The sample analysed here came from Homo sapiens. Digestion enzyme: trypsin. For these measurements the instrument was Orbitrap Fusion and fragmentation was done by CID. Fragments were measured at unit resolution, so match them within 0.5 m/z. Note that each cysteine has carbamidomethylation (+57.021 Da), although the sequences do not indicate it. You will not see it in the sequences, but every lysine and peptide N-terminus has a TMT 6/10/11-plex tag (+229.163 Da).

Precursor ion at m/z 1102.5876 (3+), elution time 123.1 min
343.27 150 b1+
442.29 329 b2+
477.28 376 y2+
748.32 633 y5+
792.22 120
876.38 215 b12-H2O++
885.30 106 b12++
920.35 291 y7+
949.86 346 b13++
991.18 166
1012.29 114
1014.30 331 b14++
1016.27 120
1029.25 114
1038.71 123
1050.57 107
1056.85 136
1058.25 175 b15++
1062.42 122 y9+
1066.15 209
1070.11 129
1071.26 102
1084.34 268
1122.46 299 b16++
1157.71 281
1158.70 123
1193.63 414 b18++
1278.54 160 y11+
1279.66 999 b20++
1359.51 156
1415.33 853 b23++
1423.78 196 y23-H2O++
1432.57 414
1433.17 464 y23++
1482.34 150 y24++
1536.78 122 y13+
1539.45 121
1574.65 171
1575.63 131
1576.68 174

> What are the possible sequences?
LVPSQEETKLSVEESEAAGDGVDTK
Confidence in the match: 0.99
Close rivals: none

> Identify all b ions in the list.
b1, b2, b12, b13, b14, b15, b16, b18, b20 and b23.